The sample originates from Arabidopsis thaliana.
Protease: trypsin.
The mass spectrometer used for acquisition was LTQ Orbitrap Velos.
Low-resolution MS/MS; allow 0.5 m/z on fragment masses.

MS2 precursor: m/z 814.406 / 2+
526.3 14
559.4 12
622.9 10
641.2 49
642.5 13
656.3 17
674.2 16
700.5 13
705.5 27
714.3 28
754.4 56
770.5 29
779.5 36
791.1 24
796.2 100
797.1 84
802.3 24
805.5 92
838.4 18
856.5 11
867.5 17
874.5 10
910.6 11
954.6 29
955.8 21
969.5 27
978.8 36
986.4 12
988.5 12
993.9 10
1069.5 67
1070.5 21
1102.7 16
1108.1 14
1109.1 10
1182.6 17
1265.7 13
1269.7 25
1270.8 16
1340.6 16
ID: SLSASLDSLLDYTDK - high, 99%
Molecular formula: C70H114N16O28
Share of listed intensity explained: 51%
Bond coverage: 10 of 14
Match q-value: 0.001
Order taken from the database: S1-S3, T13-K15
Annotated peaks: y4 526.3 | y5 641.2 | y6 754.4 | y7 867.5 | y8 954.6 | y9 1069.5 | y10 1182.6 | y11 1269.7 | y12 1340.6 | b6 559.4 | b7 674.2 | b9 874.5 | b11 1102.7 | b12 1265.7 | b7-H2O 656.3 | b9-H2O 856.5 | b10-H2O 969.5 | parent-H2O^2 805.5 | y9+i 1070.5 | y11+i 1270.8